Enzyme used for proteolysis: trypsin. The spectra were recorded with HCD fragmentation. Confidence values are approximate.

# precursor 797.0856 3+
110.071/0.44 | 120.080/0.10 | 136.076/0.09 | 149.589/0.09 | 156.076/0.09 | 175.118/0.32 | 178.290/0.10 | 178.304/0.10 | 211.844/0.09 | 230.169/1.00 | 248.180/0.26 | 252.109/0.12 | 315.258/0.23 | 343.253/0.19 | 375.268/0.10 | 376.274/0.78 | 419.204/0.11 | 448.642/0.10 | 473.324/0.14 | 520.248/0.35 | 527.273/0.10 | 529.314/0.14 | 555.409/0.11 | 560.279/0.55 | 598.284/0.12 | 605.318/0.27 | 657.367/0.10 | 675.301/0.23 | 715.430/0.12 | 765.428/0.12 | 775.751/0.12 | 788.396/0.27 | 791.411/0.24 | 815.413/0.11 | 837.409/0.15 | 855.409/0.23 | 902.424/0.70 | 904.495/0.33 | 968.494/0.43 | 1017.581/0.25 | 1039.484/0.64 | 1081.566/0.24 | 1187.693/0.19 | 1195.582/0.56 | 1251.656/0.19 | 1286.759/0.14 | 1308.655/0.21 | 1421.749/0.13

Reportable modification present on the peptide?
Yes. What should be reported: a TMT 6/10/11-plex tag on the N-terminus and oxidation on M2.

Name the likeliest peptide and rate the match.
[TMT6plex]-IM[Oxidation]DYSLLLGVHNIDQQER
Posterior probability: 99%

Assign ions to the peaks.
| m/z | ion |
|---|---|
| 110.07 | H immonium |
| 136.08 | Y immonium |
| 175.12 | y1 |
| 230.17 | tag ion |
| 252.11 | int. HN |
| 315.26 | a1 |
| 343.25 | b1 |
| 520.25 | y8++ |
| 560.28 | y4 |
| 598.28 | y10++ |
| 605.32 | b3 |
| 675.30 | y5 |
| 775.75 | precursor-CH4SO+++ |
| 788.40 | y6 |
| 791.41 | precursor-NH3+++ |
| 837.41 | b5-H2O |
| 855.41 | b5 |
| 902.42 | y7 |
| 904.50 | b6-CH4SO |
| 968.49 | b6 |
| 1017.58 | b7-CH4SO |
| 1039.48 | y8 |
| 1081.57 | b7 |
| 1195.58 | y10 |
| 1286.76 | b10-CH4SO |
| 1308.66 | y11 |
| 1421.75 | y12 |

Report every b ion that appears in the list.
b1, b3, b5, b6 and b7.

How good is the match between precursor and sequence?
Theory gives m/z 797.0843; the error is then +1.6 ppm.

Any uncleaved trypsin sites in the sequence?
No site was missed.